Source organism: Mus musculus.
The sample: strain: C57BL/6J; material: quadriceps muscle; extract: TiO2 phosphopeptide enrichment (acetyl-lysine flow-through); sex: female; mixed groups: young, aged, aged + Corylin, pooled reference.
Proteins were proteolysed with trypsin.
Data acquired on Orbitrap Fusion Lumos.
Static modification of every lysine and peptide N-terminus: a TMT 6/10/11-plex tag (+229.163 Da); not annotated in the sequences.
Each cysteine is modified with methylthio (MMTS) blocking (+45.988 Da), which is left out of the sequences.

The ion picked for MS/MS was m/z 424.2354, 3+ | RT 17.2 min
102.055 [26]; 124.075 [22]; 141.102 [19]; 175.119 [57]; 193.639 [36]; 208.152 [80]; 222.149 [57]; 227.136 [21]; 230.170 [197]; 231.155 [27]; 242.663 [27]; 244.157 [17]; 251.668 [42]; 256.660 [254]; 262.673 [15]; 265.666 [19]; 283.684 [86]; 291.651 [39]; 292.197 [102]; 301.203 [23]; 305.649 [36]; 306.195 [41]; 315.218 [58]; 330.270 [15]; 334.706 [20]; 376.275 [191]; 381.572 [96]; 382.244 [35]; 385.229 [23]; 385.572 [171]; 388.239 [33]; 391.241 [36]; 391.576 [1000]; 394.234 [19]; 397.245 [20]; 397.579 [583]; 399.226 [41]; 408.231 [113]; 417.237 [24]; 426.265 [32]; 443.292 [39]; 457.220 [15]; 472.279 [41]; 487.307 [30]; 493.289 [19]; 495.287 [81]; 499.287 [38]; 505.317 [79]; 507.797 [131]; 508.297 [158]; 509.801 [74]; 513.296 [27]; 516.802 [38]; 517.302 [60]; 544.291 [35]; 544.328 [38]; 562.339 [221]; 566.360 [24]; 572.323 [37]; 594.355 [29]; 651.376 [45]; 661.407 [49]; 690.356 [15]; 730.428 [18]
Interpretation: RGS[+79.9663]VGEK (confident, 99%)
Monoisotopic mass: 1269.6848 Da
Precursor mass error: -0.3 ppm
Explained intensity: 48%
From protein: Rab11 family-interacting protein 5 (Rab11fip5, Q8R361)
Protein positions: 472-478
Measured neutral mass: 1269.684 Da
Order not fixed by the main ion series: none
Annotated peaks:
y1: 376.28
y2: 505.32
y3: 562.34
y4: 661.41
b1²⁺: 193.64
b2: 443.29
b2²⁺: 222.15
b3²⁺: 305.65
y2-H2O: 487.31
y2-H2O²⁺: 244.16
y3-H2O: 544.33
y5-H3PO4: 730.43
b2-NH3: 426.27
b3-H3PO4²⁺: 256.66
b4-H3PO4²⁺: 306.20
b5-H3PO4²⁺: 334.71
b6-H3PO4²⁺: 399.23
prec-H3PO4³⁺: 391.58
Imm-E: 102.06
tag ion: 230.17